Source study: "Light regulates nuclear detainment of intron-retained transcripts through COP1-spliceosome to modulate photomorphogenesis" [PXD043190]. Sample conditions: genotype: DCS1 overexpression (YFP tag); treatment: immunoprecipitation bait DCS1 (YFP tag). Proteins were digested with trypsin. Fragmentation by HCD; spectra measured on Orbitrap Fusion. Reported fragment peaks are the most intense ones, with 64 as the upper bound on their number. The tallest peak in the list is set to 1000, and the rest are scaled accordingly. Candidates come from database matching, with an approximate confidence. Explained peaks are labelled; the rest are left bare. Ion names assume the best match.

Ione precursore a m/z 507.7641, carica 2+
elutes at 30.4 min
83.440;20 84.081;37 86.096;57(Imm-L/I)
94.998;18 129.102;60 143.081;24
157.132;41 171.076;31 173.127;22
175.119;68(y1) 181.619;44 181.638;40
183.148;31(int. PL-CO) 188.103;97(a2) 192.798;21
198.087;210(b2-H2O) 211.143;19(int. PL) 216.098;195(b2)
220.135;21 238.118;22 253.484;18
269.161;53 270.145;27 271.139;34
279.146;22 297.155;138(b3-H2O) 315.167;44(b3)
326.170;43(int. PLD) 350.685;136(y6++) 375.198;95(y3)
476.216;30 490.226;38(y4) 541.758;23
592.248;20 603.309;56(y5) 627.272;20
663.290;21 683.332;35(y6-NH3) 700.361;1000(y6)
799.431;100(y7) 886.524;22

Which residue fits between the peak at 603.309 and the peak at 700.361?
Spacing 97.052 -> proline (P), residue mass 97.053.

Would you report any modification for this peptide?
None to report.

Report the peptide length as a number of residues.
Number of residues: 9.

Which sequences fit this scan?
* NTVPLDAER - 99%